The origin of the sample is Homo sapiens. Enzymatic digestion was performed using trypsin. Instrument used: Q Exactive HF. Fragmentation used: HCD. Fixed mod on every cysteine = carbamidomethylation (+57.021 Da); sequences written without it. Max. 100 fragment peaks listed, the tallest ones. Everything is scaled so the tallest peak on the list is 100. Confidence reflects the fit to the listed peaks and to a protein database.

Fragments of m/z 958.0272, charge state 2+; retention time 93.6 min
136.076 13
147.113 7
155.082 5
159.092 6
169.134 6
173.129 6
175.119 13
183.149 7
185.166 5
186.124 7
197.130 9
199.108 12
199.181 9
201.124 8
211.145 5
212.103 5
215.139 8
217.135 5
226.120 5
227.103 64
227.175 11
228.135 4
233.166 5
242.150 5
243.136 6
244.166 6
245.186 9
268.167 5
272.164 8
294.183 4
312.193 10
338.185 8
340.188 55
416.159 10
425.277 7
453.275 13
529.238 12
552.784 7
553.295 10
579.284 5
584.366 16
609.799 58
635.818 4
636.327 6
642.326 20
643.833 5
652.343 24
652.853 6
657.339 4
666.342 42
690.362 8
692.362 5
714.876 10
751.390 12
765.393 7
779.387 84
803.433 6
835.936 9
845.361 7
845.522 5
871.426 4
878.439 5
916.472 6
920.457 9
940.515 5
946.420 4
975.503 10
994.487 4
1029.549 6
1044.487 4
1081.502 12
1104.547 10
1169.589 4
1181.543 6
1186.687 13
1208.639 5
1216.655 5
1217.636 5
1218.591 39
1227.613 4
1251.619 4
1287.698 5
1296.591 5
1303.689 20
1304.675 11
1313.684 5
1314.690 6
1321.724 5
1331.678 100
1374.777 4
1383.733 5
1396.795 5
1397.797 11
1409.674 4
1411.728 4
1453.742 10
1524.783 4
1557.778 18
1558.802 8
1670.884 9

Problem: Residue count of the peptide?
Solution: The peptide has 16 residues.

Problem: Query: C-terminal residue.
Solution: L/I = leucine or isoleucine.

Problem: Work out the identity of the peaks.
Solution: y(2) = 245.186, y(5) = 584.366, b(3) = 416.159, b(4) = 529.238, b(5) = 642.326, b(6) = 779.387, b(8) = 975.503, b(9) = 1104.547, b(9)++ = 552.784, b(10) = 1218.591, b(10)++ = 609.799, b(11) = 1331.678, b(11)++ = 666.342, b(12)++ = 714.876, b(13) = 1557.778, b(14) = 1670.884, b(14)++ = 835.936, y(2)-H2O = 227.175, b(11)-H2O = 1313.684, b(11)-H2O++ = 657.339, b(12)-NH3 = 1411.728, a(6) = 751.390, a(11) = 1303.689, internal PV-CO = 169.134, internal IP-CO = 183.149, internal PV = 197.130, internal PE-CO = 199.108, internal IP = 211.145, internal EI-CO = 215.139, internal PE = 227.103, internal NI = 228.135, internal EI = 243.136, internal IPE = 340.188, internal IPEI = 453.275, immonium Y = 136.076, b(11)-H2O M+1 = 1314.690

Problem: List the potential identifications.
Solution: DYHLLHPVENIPEIIL
Reliability: very strong, 99%

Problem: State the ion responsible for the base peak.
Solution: The peak at m/z 1331.678 comes from b(11), that is, the first 11 residues (DYHLLHPVENI), charge 1+.

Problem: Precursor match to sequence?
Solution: +7.7 ppm, based on a calculated m/z of 958.0198.

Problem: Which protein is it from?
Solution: Mitochondrial adenyl nucleotide antiporter SLC25A25 (SLC25A25, Q6KCM7), residues 141 to 156.